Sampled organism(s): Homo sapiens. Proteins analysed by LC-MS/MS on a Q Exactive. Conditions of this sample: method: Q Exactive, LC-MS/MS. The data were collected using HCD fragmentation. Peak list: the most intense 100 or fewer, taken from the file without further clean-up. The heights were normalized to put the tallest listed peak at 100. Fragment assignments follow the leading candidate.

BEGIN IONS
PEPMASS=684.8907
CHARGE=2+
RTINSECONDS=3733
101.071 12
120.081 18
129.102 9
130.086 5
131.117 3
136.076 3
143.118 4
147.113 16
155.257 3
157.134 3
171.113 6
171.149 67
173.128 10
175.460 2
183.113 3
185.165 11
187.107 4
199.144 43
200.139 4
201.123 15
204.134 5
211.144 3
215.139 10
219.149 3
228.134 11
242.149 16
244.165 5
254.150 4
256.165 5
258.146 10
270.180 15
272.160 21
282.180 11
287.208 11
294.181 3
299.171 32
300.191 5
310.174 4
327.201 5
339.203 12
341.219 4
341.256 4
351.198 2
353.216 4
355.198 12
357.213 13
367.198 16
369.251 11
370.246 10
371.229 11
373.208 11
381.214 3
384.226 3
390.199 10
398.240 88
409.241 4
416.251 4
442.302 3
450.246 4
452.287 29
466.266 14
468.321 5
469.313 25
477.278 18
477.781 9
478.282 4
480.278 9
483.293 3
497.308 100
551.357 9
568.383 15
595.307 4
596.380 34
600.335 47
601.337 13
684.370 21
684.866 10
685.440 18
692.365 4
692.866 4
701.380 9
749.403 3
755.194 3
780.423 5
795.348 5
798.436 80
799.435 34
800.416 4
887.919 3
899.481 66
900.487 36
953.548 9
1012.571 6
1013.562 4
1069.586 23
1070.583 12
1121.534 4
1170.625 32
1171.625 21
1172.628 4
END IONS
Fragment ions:
mz,ion
147.113,y1
204.134,y2
390.199,y4
600.335,y6
701.380,y7
351.198,y7(2+)
798.436,y8
899.481,y9
450.246,y9(2+)
1012.571,y10
1069.586,y11
1170.625,y12
199.144,b2
300.191,b3
357.213,b4
129.102,y1-H2O
130.086,y1-NH3
187.107,y2-NH3
780.423,y8-H2O
282.180,b3-H2O
339.203,b4-H2O
452.287,b5-H2O
171.149,a2
143.118,internal GI-CO
171.113,internal GI
173.128,internal VT-CO
183.113,internal VT-H2O
201.123,internal VT
211.144,internal PL
215.139,internal IT
254.150,internal TGI-H2O
258.146,internal VTG
272.160,internal TGI
371.229,internal VTGI
373.208,internal TGIT
409.241,internal PTPL
466.266,internal PTPLG
595.307,internal PTPLGE
601.337,y6 M+1
799.435,y8 M+1
900.487,y9 M+1
1070.583,y11 M+1
1171.625,y12 M+1
1172.628,y12 M+2
Hits:
1. VVTGITPTPLGEGK - 0.99
Elemental formula: C61H105N15O20
Calculated mass: 1367.7660 Da
Error: +0.6 ppm
Cleavages seen: 10 of 13